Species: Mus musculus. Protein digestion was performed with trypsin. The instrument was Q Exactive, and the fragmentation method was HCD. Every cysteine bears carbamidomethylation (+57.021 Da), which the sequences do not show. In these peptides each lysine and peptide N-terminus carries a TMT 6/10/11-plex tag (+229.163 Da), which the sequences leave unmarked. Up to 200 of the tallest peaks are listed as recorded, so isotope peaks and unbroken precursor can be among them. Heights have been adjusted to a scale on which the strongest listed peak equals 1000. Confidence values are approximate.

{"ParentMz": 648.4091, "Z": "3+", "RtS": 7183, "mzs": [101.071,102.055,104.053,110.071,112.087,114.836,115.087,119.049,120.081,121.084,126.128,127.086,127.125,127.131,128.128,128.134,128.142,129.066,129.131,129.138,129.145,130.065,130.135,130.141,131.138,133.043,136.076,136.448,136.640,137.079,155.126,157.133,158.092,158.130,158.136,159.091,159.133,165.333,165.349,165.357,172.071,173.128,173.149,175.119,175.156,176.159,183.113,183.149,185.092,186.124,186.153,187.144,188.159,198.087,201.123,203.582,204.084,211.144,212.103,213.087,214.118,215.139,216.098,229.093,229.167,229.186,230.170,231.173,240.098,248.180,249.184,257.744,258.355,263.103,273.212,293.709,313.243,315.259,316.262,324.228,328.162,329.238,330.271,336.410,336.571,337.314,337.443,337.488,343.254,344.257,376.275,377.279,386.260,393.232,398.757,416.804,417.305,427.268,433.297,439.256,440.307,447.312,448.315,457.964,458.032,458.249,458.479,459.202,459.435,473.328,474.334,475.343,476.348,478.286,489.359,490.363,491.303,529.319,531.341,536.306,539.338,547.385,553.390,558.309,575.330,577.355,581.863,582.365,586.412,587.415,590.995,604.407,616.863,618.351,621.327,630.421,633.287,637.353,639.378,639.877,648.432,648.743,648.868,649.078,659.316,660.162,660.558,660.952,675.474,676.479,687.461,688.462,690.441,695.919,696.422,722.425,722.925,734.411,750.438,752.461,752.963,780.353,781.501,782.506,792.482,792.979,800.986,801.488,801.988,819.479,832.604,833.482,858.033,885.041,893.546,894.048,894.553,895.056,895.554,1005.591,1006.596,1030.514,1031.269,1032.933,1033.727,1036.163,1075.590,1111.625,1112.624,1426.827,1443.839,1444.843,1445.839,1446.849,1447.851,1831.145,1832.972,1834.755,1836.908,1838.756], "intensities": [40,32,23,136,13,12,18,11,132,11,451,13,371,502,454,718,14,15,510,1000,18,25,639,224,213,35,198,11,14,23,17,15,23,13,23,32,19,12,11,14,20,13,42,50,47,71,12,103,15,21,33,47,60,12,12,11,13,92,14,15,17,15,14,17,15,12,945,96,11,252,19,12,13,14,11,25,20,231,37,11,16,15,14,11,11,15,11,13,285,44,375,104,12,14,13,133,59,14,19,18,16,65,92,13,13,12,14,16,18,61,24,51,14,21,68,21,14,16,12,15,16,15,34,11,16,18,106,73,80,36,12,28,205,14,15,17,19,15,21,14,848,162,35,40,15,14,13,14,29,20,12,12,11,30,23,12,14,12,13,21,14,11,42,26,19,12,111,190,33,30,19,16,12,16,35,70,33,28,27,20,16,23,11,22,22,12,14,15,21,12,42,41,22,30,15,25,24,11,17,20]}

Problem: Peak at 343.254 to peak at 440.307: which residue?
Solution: The residue matching the gap of 97.053 is proline (P), residue mass 97.053.

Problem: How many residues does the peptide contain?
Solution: A total of 11 residues.

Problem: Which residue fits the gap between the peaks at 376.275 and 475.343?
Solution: The step is 99.068; valine (V) has residue mass 99.068 and matches it.

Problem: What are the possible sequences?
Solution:
1. LPLLDTNDKVK 0.99

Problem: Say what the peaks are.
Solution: reporter 129.138, tag ion 230.170, reporter 128.134, reporter 130.135, reporter 129.131, reporter 127.131, reporter 128.128, reporter 126.128, y1 376.275, reporter 127.125, b1 343.254, a1 315.259, reporter 130.141, reporter 131.138, y10²⁺+i 801.488, y3²⁺ 416.804, y10²⁺ 800.986, y6²⁺ 581.863, y1+i 377.279, tag ion+i 231.173, y6²⁺+i 582.365, y3²⁺+i 417.305, y2 475.343, b1+i 344.257, b5 781.501, a1+i 316.262, b3 553.390, y10²⁺+2i 801.988, y8²⁺ 695.919, b5+i 782.506, y8²⁺+i 696.422, y7²⁺ 639.378, b8+i 1112.624, y9²⁺ 752.461, y3 832.604, int PLLD 439.256, reporter 129.145, b2 440.307, b8 1111.625, reporter 128.142, y2+i 476.348, y9²⁺+i 752.963, y7²⁺+i 639.877, y5²⁺ 531.341, int PLL 324.228

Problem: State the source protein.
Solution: Maestro heat-like repeat-containing protein family member 1 (Mroh1, E0CZ22), residues 397 to 407.

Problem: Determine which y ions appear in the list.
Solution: y1, y2, y3, y5, y6, y7, y8, y9 and y10.

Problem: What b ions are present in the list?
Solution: b1, b2, b3, b5 and b8.

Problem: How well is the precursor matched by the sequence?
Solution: The theoretical value, m/z 648.4097, yields a relative error of -0.9 ppm.